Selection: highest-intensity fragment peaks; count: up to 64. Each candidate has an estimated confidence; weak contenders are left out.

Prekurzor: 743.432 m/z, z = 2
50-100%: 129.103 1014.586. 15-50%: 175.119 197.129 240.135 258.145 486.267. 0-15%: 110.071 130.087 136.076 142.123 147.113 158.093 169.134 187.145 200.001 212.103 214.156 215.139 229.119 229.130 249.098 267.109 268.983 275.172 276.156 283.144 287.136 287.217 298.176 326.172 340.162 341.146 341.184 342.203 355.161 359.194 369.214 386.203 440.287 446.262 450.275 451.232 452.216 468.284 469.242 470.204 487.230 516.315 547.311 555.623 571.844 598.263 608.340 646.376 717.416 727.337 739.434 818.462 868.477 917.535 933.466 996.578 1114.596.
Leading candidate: LTEKPVTAVTGLEK, 0.99
Modifications: none
Intensity explained: 54%
Bonds covered: 11 of 13
Measured neutral mass: 1484.849 Da
Residues whose order the peaks leave open: L1-T2, G11-L12
Fragment assignments:
| m/z | ion |
|---|---|
| 1014.586 | y10 |
| 129.103 | y1-H2O |
| 197.129 | b2-H2O |
| 258.145 | y2-H2O |
| 547.311 | y5 |
| 818.462 | y8 |
| 326.172 | b3-H2O |
| 147.113 | y1 |
| 130.087 | y1-NH3 |
| 446.262 | y4 |
| 276.156 | y2 |
| 369.214 | PVTA internal |
| 646.376 | y6 |
| 468.284 | PVTAV internal |
| 996.578 | y10-H2O |
| 717.416 | y7 |
| 917.535 | y9 |
| 215.139 | b2 |
| 187.145 | a2 |
| 571.844 | y11++ |
| 298.176 | PVT internal |
| 359.194 | TEK internal |
| 341.184 | TEK-H2O internal |

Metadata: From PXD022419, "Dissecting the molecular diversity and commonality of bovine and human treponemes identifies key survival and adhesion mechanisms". Conditions of this sample: organism: Treponema phagedenis; material: cell pellet. Digest: trypsin. The instrument in this experiment was Q Exactive.